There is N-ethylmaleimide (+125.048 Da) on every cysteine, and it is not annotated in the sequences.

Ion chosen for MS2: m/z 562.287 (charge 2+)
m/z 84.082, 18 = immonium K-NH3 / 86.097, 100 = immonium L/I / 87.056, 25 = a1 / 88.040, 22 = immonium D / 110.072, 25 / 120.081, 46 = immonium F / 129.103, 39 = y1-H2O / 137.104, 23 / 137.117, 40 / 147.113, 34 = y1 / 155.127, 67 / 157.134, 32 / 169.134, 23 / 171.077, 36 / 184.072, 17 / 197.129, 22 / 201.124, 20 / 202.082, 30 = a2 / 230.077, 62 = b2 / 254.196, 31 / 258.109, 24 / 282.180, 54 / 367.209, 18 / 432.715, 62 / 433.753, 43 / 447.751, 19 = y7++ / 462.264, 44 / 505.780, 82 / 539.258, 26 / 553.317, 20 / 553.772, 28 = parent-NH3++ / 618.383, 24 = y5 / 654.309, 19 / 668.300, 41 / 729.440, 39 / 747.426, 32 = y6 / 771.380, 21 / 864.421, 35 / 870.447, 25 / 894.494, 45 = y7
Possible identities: {"NDFETEIKK": 0.99}
Chemical formula: C49H78N12O18
Intensity explained: 37%
Bonds covered: 4 of 8
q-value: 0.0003
From protein: Sphingosine-1-phosphate lyase (Sply, Q9V7Y2)
Position in protein: 84-92
Protein's organism: Drosophila melanogaster
Observed mass: 1122.559 Da
Order taken from the database: N1-D2, T5-K8

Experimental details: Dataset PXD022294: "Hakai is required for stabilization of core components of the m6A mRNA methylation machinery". Sample: Drosophila melanogaster. Sample conditions: strain: S2R+; material: cells; silac mix: Hakai knockdown (heavy) vs lacZ control knockdown (light), forward. Digested with trypsin. For these measurements the instrument was Q Exactive Plus and fragmentation was done by HCD.